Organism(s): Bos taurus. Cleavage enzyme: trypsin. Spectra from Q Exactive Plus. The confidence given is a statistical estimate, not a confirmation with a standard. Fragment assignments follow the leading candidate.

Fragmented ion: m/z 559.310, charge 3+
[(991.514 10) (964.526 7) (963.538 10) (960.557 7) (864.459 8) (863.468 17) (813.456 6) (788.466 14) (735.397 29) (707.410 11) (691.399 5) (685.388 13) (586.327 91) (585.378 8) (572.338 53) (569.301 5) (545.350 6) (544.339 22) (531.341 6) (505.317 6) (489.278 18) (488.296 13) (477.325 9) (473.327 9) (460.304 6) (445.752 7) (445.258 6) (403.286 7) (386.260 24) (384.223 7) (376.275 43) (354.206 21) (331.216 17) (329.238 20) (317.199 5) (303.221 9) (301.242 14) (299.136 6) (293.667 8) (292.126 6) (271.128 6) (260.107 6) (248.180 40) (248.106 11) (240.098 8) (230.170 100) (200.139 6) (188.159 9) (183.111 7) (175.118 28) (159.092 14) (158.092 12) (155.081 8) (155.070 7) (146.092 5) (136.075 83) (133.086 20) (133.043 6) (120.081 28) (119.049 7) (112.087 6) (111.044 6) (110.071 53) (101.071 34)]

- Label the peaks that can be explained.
  230.170	cleaved tag
586.327	y6
136.075	Y immonium
572.338	b3
101.071	Q immonium
735.397	b4
175.118	y1
386.260	b2
544.339	a3
329.238	b1
489.278	y5
863.468	b5
301.242	a1
159.092	W immonium
685.388	y7
158.092	y1-NH3
707.410	a4
991.514	b6
155.081	internal PG
293.667	y6(2+)
299.136	internal PGSG
813.456	y8
112.087	R-NH3 immonium
292.126	internal YQ
569.301	y6-NH3

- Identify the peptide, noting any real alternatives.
  [TMT6plex]-VGWYQQVPGSGLR, probability 99%

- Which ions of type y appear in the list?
  y1, y5, y6, y7 and y8.